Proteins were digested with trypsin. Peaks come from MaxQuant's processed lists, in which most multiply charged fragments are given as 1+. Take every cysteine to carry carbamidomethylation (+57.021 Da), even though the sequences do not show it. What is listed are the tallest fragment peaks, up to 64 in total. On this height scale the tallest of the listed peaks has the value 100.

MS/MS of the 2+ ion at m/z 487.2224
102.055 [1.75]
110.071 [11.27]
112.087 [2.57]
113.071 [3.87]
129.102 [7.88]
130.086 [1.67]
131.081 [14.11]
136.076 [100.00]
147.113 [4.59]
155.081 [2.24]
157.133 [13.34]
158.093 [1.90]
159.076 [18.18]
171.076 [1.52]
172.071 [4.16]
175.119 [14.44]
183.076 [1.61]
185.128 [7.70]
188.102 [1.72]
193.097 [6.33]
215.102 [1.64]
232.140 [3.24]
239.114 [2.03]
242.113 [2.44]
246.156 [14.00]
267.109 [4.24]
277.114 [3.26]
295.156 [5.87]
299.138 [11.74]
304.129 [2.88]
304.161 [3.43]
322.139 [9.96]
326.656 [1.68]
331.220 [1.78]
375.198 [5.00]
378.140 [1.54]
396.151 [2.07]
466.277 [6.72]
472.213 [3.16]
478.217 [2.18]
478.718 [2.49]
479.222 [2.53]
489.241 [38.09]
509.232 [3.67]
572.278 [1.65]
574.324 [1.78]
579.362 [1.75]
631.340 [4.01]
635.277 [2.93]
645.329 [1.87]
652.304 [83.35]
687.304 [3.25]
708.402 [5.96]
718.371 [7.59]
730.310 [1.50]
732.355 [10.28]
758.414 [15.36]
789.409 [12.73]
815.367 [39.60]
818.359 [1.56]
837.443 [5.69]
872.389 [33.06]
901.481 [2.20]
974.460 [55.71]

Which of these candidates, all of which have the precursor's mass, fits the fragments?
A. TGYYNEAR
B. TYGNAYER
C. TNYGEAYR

Chosen: A (TGYYNEAR). Matched b and y ions per candidate: 10 for A, 6 for B and 2 for C.

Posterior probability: 99%
Ion assignments: 102.055 [immonium E] | 112.087 [immonium R-NH3] | 131.081 [a2] | 136.076 [immonium Y] | 158.093 [y1-NH3] | 159.076 [b2] | 175.119 [y1] | 246.156 [y2] | 304.129 [b3-H2O] | 322.139 [b3] | 326.656 [y5 2+] | 375.198 [y3] | 472.213 [y4-NH3] | 478.217 [prec-H2O 2+] | 478.718 [prec-H2O 2+ M+1] | 479.222 [prec-H2O 2+ M+2] | 489.241 [y4] | 635.277 [y5-NH3] | 652.304 [y5] | 815.367 [y6] | 872.389 [y7]